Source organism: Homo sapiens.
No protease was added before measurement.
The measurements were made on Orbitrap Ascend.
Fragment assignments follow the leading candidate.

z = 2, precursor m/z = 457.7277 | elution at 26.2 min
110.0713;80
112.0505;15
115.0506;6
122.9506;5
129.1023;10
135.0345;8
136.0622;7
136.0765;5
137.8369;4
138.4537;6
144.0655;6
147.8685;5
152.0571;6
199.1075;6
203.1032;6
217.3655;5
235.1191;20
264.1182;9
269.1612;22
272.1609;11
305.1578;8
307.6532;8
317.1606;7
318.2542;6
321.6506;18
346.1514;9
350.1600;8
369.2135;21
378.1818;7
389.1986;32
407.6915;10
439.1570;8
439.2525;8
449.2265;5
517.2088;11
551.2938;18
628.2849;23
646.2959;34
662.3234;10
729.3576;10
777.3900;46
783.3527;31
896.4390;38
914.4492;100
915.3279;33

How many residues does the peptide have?
Residue count: 9.

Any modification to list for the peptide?
Negative.

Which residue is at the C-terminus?
Leucine or isoleucine (L/I).

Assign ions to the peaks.
y2 = 269.1612; y6 = 551.2938; y8 = 777.3900; y8^2 = 389.1986; b2 = 235.1191; b7 = 646.2959; b8 = 783.3527; y7-18 = 662.3234; b3-18 = 346.1514; b7-18 = 628.2849; p = 914.4492; imm H = 110.0713

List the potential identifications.
HPEGPGAHL
Certainty: 0.99

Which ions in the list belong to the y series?
y2, y6 and y8.

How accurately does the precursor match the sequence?
Against the calculated m/z of 457.7276, the error is +0.3 ppm.

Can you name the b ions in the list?
b2, b7 and b8.

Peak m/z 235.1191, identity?
The peak at m/z 235.1191 is b2: the first 2 residues (HP), charge 1+.